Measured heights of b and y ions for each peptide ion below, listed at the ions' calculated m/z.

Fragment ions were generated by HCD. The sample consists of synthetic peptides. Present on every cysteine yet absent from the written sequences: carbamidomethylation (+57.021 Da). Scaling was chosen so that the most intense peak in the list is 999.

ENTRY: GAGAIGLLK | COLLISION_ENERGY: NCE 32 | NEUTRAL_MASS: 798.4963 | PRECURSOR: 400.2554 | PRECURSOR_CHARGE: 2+
m/z	abundance	Annotation
129.07	999	b2
147.11	380	y1
186.09	549	b3
257.12	200	b4
260.20	649	y2
272.20	60	y5^2
370.21	20	b5
373.28	140	y3
430.30	819	y4
543.39	480	y5
614.42	140	y6
671.45	799	y7
//

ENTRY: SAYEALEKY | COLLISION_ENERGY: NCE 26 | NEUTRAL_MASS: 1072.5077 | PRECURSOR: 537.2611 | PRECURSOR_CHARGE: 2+
m/z	abundance	Annotation
159.08	410	b2
182.08	230	y1
310.18	220	y2
322.14	190	b3
439.22	150	y3
446.72	20	b8^2
451.18	120	b4
458.23	500	y7^2
493.75	20	y8^2
522.22	110	b5
552.30	220	y4
623.34	639	y5
635.30	110	b6
752.38	599	y6
764.35	130	b7
892.44	50	b8
915.45	999	y7
986.48	60	y8
//

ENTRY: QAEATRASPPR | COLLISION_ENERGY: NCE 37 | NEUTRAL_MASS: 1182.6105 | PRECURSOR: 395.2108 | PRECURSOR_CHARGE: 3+
m/z	abundance	Annotation
175.12	679	y1
185.12	50	y3^2
200.10	30	b2
272.17	290	y2
342.20	110	y6^2
369.22	539	y3
392.72	470	y7^2
428.24	999	y8^2
456.26	400	y4
492.76	809	y9^2
527.29	500	y5
528.28	509	y10^2
//

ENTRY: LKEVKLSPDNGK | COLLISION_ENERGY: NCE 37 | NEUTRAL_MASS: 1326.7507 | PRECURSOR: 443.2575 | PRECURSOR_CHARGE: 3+
m/z	abundance	Annotation
147.11	150	y1
204.13	300	y2
242.19	170	b2
265.63	230	y5^2
309.15	20	y6^2
318.18	579	y3
371.23	190	b3
429.74	100	y8^2
433.20	260	y4
470.30	170	b4
479.27	20	y9^2
530.26	999	y5
543.79	20	y10^2
598.39	60	b5
607.84	50	y11^2
617.29	609	y6
730.37	300	y7
858.47	140	y8
957.54	50	y9
1086.58	20	y10
//